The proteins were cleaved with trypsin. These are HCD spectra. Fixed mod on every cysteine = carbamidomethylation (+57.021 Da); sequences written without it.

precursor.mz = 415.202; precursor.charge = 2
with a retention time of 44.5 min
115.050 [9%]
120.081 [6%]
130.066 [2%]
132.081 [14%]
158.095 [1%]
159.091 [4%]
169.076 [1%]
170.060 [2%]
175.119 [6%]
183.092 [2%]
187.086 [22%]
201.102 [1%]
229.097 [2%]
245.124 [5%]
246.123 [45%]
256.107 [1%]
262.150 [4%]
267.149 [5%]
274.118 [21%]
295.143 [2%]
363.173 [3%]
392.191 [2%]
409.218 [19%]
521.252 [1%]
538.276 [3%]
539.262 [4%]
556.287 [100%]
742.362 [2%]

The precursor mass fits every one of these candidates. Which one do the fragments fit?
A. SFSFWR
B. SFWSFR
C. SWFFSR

Answer: C
Matched b and y ion counts: 2 for A, 3 for B and 6 for C.

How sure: 99%
Marked peaks: y1 (175.12) | y2 (262.15) | y3 (409.22) | y4 (556.29) | y5 (742.36) | b2 (274.12) | y1-NH3 (158.10) | y2-NH3 (245.12) | y3-NH3 (392.19) | y4-H2O (538.28) | y4-NH3 (539.26) | y5-NH3(2+) (363.17) | b2-H2O (256.11) | a2 (246.12) | internal FF-CO (267.15) | internal FF (295.14) | Imm-F (120.08) | Imm-W (159.09)